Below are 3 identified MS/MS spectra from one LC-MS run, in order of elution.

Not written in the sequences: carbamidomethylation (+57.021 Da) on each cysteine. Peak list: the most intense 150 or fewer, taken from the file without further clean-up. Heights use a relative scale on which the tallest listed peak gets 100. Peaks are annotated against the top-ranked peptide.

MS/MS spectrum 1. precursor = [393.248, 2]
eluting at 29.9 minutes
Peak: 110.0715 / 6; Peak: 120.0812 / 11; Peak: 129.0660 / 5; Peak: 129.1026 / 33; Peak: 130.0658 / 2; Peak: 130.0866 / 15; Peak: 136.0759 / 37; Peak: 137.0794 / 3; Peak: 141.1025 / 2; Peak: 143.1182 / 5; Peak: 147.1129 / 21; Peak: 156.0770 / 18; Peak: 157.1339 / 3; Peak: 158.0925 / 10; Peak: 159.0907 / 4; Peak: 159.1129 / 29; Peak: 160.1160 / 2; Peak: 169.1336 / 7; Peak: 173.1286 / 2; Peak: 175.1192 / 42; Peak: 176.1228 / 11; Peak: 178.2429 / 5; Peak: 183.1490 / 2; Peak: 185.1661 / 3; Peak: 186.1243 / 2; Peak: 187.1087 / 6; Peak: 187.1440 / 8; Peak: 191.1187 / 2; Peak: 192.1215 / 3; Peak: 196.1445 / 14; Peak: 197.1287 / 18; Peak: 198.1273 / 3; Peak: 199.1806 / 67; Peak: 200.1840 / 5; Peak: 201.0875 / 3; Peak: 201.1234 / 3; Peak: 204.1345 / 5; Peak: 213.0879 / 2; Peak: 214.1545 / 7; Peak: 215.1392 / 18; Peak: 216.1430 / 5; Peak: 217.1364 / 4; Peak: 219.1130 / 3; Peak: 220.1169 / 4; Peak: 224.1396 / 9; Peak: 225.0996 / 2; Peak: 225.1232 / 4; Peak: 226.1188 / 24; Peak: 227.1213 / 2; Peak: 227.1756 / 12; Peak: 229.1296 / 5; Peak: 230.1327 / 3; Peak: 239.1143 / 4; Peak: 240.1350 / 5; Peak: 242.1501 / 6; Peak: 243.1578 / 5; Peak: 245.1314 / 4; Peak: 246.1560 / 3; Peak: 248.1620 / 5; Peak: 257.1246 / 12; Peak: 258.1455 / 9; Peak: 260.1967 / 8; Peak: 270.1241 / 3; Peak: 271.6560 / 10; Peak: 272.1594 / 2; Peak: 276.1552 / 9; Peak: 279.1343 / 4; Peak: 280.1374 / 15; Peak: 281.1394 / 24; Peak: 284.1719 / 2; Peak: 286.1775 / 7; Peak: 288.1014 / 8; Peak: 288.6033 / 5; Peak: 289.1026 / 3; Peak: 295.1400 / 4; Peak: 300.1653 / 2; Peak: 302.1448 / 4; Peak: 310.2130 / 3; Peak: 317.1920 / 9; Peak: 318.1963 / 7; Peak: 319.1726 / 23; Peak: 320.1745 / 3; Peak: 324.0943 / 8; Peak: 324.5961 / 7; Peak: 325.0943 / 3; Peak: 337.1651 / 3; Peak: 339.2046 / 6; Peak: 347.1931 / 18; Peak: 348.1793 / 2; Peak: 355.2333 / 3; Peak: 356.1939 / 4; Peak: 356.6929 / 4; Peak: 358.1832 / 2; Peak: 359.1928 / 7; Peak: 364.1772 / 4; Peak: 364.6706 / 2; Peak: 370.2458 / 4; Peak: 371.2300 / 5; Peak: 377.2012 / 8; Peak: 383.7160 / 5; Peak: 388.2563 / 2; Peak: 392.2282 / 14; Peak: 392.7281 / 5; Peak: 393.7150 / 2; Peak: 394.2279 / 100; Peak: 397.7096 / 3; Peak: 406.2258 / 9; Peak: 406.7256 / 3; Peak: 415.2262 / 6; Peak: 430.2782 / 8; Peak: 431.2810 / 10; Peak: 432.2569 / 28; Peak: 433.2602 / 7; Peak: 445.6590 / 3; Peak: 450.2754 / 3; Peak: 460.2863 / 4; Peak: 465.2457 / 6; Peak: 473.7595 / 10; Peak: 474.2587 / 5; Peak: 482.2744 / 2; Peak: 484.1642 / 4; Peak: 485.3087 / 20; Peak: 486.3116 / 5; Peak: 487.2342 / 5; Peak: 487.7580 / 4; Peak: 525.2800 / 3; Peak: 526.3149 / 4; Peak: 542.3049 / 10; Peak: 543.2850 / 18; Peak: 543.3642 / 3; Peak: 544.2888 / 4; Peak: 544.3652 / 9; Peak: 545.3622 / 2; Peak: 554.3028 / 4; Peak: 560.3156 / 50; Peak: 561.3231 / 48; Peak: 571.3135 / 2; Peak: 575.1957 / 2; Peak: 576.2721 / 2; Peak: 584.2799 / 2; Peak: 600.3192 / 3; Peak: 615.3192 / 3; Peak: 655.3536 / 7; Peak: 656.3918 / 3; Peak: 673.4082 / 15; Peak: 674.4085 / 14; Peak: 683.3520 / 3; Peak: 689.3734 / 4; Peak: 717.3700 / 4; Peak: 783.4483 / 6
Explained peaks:
158.09,y1-17
175.12,y1
176.12,y1 isotope
215.14,a2
216.14,a2 isotope
225.12,b2-18
229.13,y2-17
246.16,y2
300.17,y3-17
317.19,y3
430.28,y4
543.36,y5
Top hit: EIIIAAR
Certainty: strong
Not ruled out: none found
Explained intensity: 9%

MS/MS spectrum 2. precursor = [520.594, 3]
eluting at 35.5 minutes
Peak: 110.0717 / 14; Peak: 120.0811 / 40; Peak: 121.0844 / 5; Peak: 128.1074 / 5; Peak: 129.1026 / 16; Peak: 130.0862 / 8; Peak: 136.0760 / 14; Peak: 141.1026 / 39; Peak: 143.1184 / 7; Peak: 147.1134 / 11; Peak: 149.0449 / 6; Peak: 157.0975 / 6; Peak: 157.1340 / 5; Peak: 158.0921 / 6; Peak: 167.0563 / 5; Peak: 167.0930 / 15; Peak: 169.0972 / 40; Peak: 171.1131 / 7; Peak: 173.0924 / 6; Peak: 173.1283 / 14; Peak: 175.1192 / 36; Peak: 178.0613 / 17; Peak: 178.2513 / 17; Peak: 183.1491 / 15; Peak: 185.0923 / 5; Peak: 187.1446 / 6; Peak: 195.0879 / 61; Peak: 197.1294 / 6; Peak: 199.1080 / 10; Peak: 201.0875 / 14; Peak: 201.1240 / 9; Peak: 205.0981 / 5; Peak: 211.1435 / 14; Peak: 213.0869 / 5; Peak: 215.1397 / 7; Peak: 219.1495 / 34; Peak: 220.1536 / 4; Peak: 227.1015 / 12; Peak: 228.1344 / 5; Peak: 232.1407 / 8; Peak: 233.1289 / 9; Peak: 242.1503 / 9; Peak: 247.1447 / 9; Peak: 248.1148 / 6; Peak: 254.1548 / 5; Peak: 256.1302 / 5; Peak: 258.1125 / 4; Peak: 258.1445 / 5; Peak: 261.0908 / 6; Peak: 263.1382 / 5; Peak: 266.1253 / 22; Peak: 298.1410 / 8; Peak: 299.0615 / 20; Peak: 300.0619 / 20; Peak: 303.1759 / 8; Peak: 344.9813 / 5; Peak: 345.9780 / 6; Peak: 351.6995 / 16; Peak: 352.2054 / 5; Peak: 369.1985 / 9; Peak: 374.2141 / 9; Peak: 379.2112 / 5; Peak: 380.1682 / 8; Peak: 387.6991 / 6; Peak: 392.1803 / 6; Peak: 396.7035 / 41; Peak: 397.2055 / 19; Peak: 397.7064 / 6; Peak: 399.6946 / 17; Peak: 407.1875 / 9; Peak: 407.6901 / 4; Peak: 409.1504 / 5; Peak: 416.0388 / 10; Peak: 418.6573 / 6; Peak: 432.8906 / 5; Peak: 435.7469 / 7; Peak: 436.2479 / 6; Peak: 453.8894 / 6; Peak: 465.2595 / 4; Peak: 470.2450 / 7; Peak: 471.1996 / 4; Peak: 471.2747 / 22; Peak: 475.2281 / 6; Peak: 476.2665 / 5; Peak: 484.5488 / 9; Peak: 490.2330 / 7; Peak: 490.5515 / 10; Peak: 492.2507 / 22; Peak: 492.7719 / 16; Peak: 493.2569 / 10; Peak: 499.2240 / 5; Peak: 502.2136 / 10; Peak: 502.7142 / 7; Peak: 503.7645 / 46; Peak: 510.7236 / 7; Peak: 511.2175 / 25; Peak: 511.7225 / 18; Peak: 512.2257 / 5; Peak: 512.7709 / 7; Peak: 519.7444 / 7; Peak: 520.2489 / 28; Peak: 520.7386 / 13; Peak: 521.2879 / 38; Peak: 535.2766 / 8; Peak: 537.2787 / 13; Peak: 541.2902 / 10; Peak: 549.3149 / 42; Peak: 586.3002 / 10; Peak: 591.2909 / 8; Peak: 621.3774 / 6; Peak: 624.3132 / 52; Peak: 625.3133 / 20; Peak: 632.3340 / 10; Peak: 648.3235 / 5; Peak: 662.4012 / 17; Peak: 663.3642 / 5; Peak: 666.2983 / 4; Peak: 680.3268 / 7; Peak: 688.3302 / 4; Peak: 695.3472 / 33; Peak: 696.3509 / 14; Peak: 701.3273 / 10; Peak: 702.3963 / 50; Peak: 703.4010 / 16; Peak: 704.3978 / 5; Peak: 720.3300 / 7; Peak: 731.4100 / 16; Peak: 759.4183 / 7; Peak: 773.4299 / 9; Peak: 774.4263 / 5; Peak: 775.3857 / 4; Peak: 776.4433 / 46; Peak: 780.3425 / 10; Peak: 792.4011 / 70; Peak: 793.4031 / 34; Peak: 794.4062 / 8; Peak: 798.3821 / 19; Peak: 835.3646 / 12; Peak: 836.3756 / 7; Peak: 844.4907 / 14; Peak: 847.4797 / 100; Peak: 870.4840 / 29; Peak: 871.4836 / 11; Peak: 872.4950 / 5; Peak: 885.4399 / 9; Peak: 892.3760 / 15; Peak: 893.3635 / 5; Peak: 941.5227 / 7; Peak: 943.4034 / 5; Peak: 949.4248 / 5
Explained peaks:
110.07,H immonium
120.08,F immonium
121.08,F immonium isotope
158.09,y1-17
173.13,a2
175.12,y1
201.12,b2
232.14,y2
369.20,y3
453.89,y12^3
470.25,y4
475.23,y8^2
541.29,y5
680.33,y12^2
688.33,y6
885.44,y8-64
949.42,y8
Top hit: VTPEAINFM(+15.99)ATHGR
Certainty: strong
Not ruled out: none found
Explained intensity: 9%
Apparently also in the isolation window: GHANIGIFGR (2+, m/z 521.28): b2 195.09, b3 266.13, y3 379.21, b4 380.17, y5 549.31, y6 662.40, y7 776.44, y8 847.48

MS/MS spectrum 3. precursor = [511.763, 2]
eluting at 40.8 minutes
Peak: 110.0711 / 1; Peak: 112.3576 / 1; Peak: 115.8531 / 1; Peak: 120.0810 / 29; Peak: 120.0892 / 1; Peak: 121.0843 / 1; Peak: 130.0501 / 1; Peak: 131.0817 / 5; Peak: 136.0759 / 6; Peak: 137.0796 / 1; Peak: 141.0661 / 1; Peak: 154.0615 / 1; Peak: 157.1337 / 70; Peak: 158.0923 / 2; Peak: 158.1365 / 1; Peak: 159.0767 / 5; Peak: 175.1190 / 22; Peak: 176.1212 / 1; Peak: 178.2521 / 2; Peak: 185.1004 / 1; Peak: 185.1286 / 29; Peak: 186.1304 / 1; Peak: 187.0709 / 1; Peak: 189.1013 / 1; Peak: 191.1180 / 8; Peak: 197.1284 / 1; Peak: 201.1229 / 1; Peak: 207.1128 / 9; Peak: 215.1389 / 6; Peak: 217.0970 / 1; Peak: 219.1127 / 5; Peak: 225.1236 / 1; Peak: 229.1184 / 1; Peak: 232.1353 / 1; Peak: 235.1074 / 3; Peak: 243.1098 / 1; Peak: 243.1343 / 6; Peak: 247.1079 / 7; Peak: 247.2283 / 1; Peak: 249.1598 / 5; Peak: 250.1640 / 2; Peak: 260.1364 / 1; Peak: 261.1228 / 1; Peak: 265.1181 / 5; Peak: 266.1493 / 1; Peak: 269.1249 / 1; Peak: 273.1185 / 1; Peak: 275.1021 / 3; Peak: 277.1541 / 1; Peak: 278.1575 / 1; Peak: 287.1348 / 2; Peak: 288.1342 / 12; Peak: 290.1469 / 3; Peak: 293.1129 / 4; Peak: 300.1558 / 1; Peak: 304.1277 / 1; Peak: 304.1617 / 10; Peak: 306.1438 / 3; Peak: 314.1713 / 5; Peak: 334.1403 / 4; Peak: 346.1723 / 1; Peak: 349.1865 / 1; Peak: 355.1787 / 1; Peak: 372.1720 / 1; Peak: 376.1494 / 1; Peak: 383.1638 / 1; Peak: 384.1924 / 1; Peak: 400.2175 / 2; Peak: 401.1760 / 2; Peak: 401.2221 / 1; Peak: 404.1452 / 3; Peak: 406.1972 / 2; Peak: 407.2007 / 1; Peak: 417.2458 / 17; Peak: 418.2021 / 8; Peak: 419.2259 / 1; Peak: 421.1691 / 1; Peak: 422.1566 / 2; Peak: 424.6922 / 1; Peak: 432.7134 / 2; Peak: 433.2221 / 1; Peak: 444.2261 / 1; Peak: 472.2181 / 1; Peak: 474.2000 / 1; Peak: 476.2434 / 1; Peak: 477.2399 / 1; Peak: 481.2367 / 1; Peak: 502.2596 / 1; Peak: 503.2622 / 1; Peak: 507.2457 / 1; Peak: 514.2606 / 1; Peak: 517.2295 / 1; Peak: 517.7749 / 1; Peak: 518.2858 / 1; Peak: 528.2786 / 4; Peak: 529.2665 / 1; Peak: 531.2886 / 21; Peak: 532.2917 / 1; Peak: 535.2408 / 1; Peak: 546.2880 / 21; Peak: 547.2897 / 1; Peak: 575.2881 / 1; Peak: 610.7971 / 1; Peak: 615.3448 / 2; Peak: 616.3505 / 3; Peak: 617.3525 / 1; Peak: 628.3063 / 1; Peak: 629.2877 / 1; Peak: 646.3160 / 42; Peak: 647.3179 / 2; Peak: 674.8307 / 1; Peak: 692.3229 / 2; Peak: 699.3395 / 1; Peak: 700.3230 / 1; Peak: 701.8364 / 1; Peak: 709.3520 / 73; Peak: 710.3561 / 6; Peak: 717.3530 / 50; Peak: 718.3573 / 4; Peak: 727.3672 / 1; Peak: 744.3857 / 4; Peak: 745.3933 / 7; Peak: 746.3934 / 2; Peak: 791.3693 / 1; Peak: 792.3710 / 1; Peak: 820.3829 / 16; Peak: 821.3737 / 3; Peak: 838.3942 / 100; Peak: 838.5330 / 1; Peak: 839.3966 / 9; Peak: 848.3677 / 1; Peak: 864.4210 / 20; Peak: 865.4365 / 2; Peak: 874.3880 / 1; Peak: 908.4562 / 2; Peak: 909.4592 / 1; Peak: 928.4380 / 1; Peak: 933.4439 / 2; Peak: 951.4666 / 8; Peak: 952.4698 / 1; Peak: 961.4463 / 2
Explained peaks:
136.08,Y immonium
137.08,Y immonium isotope
157.13,a2
158.09,y1-17
158.14,a2 isotope
175.12,y1
176.12,y1 isotope
185.13,b2
186.13,b2 isotope
215.14,internal-LE-28
225.12,internal-LE-18
243.13,internal-LE
265.12,internal-EY-28
275.10,internal-EY-18
287.13,y2-17
293.11,internal-EY
304.16,y2
314.17,b3
346.17,y5-18^2
355.18,y5^2
400.22,y3-17
401.22,y3-17 isotope
404.15,internal-EYE-18
406.20,internal-LEY
407.20,internal-LEY isotope
417.25,y3
422.16,internal-EYE
476.24,y7^2
477.24,b4
528.28,y4-18
529.27,y4-17
535.24,internal-LEYE
546.29,y4
547.29,y4 isotope
692.32,y5-17
709.35,y5
710.36,y5 isotope
820.38,y6-18
821.37,y6-17
838.39,y6
839.40,y6 isotope
Top hit: ALEYEIER
Certainty: very strong
Not ruled out: none found
Explained intensity: 57%
Apparently also in the isolation window: ASFADLQDR (2+, m/z 511.75): b2 159.08, y2 290.15, b3 306.14, y3 418.20, y4 531.29, y5 646.32, y6 717.35, y7 864.42

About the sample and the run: Sample organism: Moorella thermoacetica ATCC 39073. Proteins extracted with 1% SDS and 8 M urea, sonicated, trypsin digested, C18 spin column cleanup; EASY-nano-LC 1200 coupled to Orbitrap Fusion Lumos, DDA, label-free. Experimental condition: strain: ATCC 39073. The protein sample was treated with trypsin for digestion. The peptide ions were fragmented by HCD; the mass spectrometer was Orbitrap Fusion Lumos.